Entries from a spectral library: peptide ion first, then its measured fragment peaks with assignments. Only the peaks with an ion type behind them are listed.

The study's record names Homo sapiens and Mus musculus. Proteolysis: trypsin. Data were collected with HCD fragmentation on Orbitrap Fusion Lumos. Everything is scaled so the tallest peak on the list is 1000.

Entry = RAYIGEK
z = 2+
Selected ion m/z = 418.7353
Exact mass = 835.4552
Peak m/z | int | Annotation
:-: | :-: | :-:
147.113 | 740 | y1
187.071 | 56 | internal-GE
228.145 | 46 | b2
258.145 | 129 | y2-H2O
276.156 | 87 | y2
315.166 | 42 | y3-H2O
333.177 | 151 | y3
363.214 | 46 | a3
391.209 | 236 | b3
409.730 | 127 | precursor-H2O(2+)
410.224 | 124 | precursor-NH3(2+)
476.298 | 236 | a4
504.293 | 269 | b4
533.320 | 86 | a5
544.288 | 88 | b5-NH3
561.315 | 703 | b5
662.362 | 617 | a6
673.330 | 61 | b6-NH3
680.363 | 43 | y6
690.357 | 1000 | b6
P(correct): 99%

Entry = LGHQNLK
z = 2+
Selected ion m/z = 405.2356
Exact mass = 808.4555
Peak m/z | int | Annotation
:-: | :-: | :-:
147.113 | 653 | y1
171.113 | 76 | b2
195.088 | 156 | internal-GH
260.197 | 174 | y2
266.124 | 142 | internal-HQ
290.161 | 84 | b3-H2O
308.172 | 164 | b3
320.182 | 1000 | y5(2+)
323.147 | 74 | internal-GHQ
340.180 | 69 | y6-NH3(2+)
348.693 | 968 | y6(2+)
356.192 | 65 | internal-QNL
374.240 | 138 | y3
380.168 | 150 | internal-HQN
436.230 | 105 | b4
437.189 | 109 | internal-GHQN
484.288 | 138 | y4-H2O
485.272 | 262 | y4-NH3
493.251 | 137 | internal-HQNL
502.298 | 395 | y4
522.278 | 125 | a5
533.247 | 92 | b5-NH3
550.274 | 456 | b5
635.364 | 61 | a6
639.357 | 218 | y5
645.346 | 123 | b6-H2O
663.357 | 308 | b6
679.351 | 74 | y6-NH3
696.378 | 602 | y6
P(correct): 99%

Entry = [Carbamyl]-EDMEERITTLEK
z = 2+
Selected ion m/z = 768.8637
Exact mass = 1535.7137
Peak m/z | int | Annotation
:-: | :-: | :-:
147.113 | 618 | y1
173.056 | 129 | b1
258.145 | 463 | y2-H2O
276.156 | 479 | y2
288.083 | 153 | b2
389.240 | 139 | y3
490.288 | 136 | y4
495.286 | 67 | y8(2+)
515.219 | 63 | b8-H2O(2+)
565.744 | 122 | b9-H2O(2+)
574.304 | 111 | y5-NH3
591.335 | 72 | y5
625.326 | 430 | y10(2+)
682.841 | 242 | y11(2+)
704.417 | 64 | y6
759.863 | 138 | precursor-H2O(2+)
760.352 | 1000 | precursor-NH3(2+)
833.310 | 104 | b6
946.395 | 133 | b7
989.562 | 113 | y8
1047.441 | 175 | b8
1118.604 | 117 | y9
1130.479 | 191 | b9-H2O
1148.489 | 368 | b9
1244.549 | 111 | b10-NH3
1261.583 | 431 | b10
1364.672 | 90 | y11
1373.589 | 189 | b11-NH3
P(correct): 90%